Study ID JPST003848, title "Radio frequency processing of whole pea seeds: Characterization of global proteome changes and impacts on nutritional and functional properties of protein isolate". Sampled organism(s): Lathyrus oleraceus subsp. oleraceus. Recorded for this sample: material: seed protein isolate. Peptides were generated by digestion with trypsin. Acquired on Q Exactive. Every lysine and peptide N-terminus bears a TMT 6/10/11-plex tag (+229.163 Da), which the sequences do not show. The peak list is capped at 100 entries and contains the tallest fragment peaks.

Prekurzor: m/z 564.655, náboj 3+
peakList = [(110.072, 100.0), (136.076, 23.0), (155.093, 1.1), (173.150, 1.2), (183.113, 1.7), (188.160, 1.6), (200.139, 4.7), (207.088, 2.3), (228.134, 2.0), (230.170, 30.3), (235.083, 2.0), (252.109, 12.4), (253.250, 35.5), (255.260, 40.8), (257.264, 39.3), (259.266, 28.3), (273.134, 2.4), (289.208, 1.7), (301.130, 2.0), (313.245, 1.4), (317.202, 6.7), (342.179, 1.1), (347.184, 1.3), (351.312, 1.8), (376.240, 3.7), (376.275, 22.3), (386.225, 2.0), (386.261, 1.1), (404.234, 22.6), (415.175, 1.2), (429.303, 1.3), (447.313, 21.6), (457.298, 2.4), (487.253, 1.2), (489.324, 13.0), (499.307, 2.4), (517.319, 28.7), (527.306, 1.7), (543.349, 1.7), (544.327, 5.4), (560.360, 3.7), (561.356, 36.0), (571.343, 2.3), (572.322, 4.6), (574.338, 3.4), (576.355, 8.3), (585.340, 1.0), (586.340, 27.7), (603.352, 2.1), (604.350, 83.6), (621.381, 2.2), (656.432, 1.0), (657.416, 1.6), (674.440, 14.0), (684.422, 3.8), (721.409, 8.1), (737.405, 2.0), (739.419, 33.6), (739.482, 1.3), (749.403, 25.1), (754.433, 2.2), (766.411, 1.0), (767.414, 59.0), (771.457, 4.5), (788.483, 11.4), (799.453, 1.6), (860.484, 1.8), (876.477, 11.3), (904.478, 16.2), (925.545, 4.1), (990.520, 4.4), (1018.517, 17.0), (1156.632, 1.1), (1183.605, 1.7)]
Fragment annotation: y1 (376.28); y2 (447.31); y3 (561.36); y4 (674.44); y5 (788.48); y6 (925.55); b1 (317.20); b2 (404.23); b3 (517.32); b4 (604.35); b5 (767.41); b6 (904.48); b7 (1018.52); y2-H2O (429.30); y3-H2O (543.35); y3-NH3 (544.33); y4-H2O (656.43); y4-NH3 (657.42); y5-NH3 (771.46); b2-H2O (386.23); b3-H2O (499.31); b4-H2O (586.34); b5-H2O (749.40); a1 (289.21); a2 (376.24); a3 (489.32); a4 (576.36); a5 (739.42); a6 (876.48); a7 (990.52); int. NI-CO (200.14); int. NI (228.13); int. HN (252.11); int. YH-CO (273.13); int. YH (301.13); int. NIN (342.18); int. YHN (415.18); imm(H) (110.07); imm(Y) (136.08); intact tag (230.17)
Possible sequences:
1. SSISYHNINAK (very high, 99%)
PTMs: only the fixed ones; Formula: C69[13C]8H124N18[15N]2O22; Matched intensity: 76%; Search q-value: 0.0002; Protein's organism: Pisum sativum